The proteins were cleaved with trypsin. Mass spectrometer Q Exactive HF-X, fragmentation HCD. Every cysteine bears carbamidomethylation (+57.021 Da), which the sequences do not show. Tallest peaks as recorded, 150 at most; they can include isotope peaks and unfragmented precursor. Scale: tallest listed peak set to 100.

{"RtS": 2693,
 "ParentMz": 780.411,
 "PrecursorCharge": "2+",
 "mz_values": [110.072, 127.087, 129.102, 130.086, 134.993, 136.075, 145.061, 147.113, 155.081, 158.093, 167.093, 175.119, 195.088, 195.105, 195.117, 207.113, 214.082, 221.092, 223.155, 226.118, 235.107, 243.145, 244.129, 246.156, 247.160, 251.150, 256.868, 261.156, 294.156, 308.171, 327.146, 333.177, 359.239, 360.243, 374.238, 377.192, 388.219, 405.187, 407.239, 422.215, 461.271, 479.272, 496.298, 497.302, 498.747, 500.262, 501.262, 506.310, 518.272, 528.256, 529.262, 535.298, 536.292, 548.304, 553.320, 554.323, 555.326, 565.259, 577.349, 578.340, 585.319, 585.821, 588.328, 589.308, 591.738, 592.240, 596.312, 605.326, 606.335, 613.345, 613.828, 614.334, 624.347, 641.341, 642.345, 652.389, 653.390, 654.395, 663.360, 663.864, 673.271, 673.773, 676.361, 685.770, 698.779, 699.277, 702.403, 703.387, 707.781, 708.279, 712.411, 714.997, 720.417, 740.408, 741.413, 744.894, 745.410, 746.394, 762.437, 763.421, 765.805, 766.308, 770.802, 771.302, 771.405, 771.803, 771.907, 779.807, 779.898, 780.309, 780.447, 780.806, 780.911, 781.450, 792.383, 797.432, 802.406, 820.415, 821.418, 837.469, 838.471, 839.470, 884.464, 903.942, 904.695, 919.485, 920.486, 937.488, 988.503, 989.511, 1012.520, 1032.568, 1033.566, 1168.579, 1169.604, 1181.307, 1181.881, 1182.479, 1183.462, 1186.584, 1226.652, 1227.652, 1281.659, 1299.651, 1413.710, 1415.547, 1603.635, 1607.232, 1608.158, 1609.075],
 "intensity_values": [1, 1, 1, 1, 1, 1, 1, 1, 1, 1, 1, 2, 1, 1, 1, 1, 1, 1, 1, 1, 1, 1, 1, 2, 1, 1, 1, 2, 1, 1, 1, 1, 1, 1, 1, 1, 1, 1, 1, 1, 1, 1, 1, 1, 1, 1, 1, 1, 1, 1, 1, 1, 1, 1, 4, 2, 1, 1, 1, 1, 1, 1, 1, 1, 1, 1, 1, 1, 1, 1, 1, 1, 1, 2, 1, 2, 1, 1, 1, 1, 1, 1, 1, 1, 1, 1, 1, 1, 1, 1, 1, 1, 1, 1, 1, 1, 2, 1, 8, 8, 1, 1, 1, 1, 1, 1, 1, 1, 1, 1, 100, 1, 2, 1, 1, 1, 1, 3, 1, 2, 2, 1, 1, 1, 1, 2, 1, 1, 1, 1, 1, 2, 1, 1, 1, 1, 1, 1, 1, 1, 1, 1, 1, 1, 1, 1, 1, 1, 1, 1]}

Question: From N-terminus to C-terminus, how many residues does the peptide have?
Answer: Residue count: 16.

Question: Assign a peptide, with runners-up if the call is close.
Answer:
#1 AYVGHLVGSAGSSINK [0.99]

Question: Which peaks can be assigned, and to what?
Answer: 820.415 -> y9 | 919.485 -> y10 | 641.341 -> b6 | 261.156 -> y2 | 1032.568 -> y11 | 740.408 -> b7 | 235.107 -> b2 | 136.075 -> Y immonium | 528.256 -> b5 | 500.262 -> a5 | 129.102 -> y1-H2O | 585.319 -> y12++ | 920.486 -> y10 isotope | 613.345 -> a6 | 308.171 -> GHL internal | 821.418 -> y9 isotope | 1226.652 -> y13 | 207.113 -> a2 | 1033.566 -> y11 isotope | 613.828 -> y13++ | 1168.579 -> b13-H2O | 244.129 -> y2-NH3 | 663.360 -> y14++ | 110.072 -> H immonium | 407.239 -> VGHL internal | 147.113 -> y1 | 1186.584 -> b13 | 771.907 -> parent-H2O++ isotope | 374.238 -> y3 | 605.326 -> y6 | 294.156 -> VGH internal | 676.361 -> y7 | 771.405 -> parent-H2O++ | 642.345 -> b6 isotope | 797.432 -> b8 | 614.334 -> y13++ isotope | 1227.652 -> y13 isotope | 585.821 -> y12++ isotope | 663.864 -> y14++ isotope | 130.086 -> y1-NH3 | 741.413 -> b7 isotope | 1012.520 -> b11 | 1281.659 -> b14-H2O | 461.271 -> y4 | 712.411 -> a7 | 243.145 -> y2-H2O | 744.894 -> y15++ | 1413.710 -> b15 | 884.464 -> b9 | 802.406 -> y9-H2O | 937.488 -> b10-H2O | 529.262 -> b5 isotope | 548.304 -> y5 | 501.262 -> a5 isotope